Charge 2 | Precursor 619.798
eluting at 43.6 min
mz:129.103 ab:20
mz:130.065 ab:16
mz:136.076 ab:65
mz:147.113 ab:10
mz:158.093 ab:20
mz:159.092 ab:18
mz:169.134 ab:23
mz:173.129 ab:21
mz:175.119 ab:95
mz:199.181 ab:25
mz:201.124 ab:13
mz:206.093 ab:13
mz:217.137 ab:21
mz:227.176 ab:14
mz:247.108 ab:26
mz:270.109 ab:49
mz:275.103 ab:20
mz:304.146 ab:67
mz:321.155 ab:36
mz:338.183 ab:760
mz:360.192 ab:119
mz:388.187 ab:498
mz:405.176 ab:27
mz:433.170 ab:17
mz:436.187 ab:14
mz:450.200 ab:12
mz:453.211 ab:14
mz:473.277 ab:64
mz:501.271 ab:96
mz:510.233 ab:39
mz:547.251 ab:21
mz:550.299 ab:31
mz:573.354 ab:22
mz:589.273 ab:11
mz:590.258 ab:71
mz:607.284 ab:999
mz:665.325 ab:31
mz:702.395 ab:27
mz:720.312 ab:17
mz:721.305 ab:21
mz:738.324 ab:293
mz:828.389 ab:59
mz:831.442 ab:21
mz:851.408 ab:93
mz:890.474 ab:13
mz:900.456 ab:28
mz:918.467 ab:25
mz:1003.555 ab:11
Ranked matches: {"[-17.0265]-QYLLMPGDYR": "almost certain"}
Modifications: cyclisation to pyroglutamate on the N-terminus; Monoisotopic mass: 1237.5801 Da; Bonds covered: 8 of 9; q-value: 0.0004; Protein's organism: Homo sapiens; Measured neutral mass: 1237.581 Da; Order taken from the database: Q1-Y2
Fragment annotation: 607.284 y5; 338.183 y2; 388.187 b3; 738.324 y6; 360.192 a3; 501.271 b4; 175.119 y1; 851.408 y7; 590.258 y5-NH3; 304.146 y5 2+; 136.076 immonium Y; 473.277 a4; 270.109 int(PGD); 510.233 y4; 321.155 y2-NH3; 247.108 a2; 199.181 int(LL-CO); 721.305 y6-NH3; 158.093 y1-NH3; 275.103 b2; 433.170 int(PGDY); 720.312 y6-H2O; 227.176 int(LL); 453.211 y3; 436.187 y3-NH3; 589.273 y5-H2O

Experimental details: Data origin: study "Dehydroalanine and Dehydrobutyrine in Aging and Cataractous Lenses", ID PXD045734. The sample is from Homo sapiens. Experimental condition: material: lens fiber cells; extract: urea-insoluble fraction. Proteolytic enzyme: trypsin. Note that the data were acquired on Q Exactive with HCD fragmentation.